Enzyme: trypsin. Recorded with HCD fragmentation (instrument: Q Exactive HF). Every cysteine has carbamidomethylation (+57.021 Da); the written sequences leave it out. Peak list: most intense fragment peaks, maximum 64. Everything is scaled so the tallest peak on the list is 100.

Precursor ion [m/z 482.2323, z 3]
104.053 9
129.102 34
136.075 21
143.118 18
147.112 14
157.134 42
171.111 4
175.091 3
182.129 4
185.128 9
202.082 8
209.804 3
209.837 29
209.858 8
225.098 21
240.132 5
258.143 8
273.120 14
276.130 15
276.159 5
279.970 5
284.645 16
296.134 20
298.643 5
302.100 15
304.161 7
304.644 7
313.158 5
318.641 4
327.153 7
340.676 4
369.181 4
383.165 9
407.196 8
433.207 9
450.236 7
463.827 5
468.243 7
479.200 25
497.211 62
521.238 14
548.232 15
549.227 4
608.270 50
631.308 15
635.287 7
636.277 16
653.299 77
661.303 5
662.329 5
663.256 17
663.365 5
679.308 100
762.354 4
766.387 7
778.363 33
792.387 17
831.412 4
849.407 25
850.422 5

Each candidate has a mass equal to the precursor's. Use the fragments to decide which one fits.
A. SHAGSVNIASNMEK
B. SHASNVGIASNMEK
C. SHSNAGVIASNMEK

Candidate B. b and y ions with a match: 13 for A, 17 for B and 13 for C.

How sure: confident, 99%
Ions assigned: {"147.11": "y1 +K", "276.16": "y2 +E", "407.20": "y3 +M", "521.24": "y4 +N", "608.27": "y5 +S", "304.64": "y5(2+)", "679.31": "y6 +A", "792.39": "y7 +I", "849.41": "y8 +G", "225.10": "b2 +SH", "296.13": "b3 +A", "383.17": "b4 +S", "497.21": "b5 +N", "298.64": "b6(2+) +V", "653.30": "b7 +G", "327.15": "b7(2+)", "766.39": "b8 +I", "129.10": "y1-H2O", "258.14": "y2-H2O", "661.30": "y6-H2O", "831.41": "y8-H2O", "479.20": "b5-H2O", "635.29": "b7-H2O", "636.28": "b7-NH3", "318.64": "b7-NH3(2+)", "143.12": "int(GI-CO)", "157.13": "int(IA-CO)", "171.11": "int(GI)", "185.13": "int(IA)", "202.08": "int(SN)", "273.12": "int(ASN)", "104.05": "imm(M)"}